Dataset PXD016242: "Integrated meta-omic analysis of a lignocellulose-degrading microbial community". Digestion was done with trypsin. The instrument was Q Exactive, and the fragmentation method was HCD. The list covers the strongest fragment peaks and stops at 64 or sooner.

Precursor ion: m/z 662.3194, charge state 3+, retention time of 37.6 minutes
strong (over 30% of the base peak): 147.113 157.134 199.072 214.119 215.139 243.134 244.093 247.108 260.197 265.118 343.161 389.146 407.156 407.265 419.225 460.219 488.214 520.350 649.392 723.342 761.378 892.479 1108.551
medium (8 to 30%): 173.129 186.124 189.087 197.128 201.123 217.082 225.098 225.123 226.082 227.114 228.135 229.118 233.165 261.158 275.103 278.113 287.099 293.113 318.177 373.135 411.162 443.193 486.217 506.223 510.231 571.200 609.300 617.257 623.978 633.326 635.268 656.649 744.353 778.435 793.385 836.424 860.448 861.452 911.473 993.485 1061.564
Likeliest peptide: EYNVEIESENEEIFLK (high, 99%)
PTMs: none; Chemical formula: C88H133N19O33; Matched intensity: 42%; Taxon: Coprothermobacter proteolyticus; Neutral mass: 1983.936 Da; Order not fixed by the main ion series: E1-Y2, I6-E7, S8-E9
Explained peaks: {"y1+": 147.113, "y2+": 260.197, "a2+": 265.118, "b2-H2O+": 275.103, "b2+": 293.113, "internal NVE": 343.161, "internal ENE": 373.135, "b3-H2O+": 389.146, "b3+": 407.156, "y3+": 407.265, "internal NEEI": 486.217, "b4-H2O+": 488.214, "b4+": 506.223, "y4+": 520.350, "b5-H2O+": 617.257, "b5+": 635.268, "y5+": 649.392, "precursor-NH3+++": 656.649, "y6+": 778.435, "y7+": 892.479, "y9+": 1108.551}